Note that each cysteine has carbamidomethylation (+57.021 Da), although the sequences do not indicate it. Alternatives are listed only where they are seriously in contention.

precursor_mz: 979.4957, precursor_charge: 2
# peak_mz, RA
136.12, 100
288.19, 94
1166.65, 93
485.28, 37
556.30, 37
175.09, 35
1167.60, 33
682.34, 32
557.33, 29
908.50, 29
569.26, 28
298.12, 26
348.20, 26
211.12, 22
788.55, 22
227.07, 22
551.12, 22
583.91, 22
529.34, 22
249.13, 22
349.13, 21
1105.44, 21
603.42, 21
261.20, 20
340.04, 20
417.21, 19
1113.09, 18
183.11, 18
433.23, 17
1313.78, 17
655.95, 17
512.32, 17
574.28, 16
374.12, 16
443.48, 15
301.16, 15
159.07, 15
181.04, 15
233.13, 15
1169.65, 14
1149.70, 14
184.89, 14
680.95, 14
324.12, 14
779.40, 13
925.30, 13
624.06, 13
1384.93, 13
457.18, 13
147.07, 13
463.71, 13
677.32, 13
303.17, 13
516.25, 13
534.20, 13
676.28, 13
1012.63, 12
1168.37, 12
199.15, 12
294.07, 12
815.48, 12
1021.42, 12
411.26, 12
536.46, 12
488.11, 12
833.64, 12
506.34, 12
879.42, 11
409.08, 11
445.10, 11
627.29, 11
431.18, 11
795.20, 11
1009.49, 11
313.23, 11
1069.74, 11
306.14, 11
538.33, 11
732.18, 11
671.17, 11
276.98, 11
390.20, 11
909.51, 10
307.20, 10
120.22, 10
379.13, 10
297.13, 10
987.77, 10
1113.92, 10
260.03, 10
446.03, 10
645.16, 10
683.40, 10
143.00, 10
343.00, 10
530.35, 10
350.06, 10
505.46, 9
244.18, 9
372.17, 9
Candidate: EPLYAAFPGSHLTNGDLR 99%
Modifications: none; Error: +3.8 ppm; Intensity explained: 33%; Bonds covered: 8 of 17; Precursor neutral mass: 1956.977 Da
Labelled peaks: 136.12 -> imm(Y), 288.19 -> y2, 1166.65 -> y11, 485.28 -> b4-H2O, 556.30 -> b5-H2O, 175.09 -> y1, 1167.60 -> y11 M+1, 788.55 -> y7, 227.07 -> b2, 583.91 -> y11++, 340.04 -> b3, 1313.78 -> y12, 574.28 -> y5 or b5, 1012.63 -> y9, 199.15 -> a2, 627.29 -> b6-H2O, 645.16 -> b6

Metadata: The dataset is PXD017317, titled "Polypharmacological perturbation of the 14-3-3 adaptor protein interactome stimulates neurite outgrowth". The sample comes from Rattus norvegicus. Sample details: material: cortical neuron lysate; time: 7 days in vitro; extract: GST-14-3-3 epsilon pull-down. Digest: trypsin. Mass spectrometer: Orbitrap Fusion. Fragment tolerance: 0.5 m/z.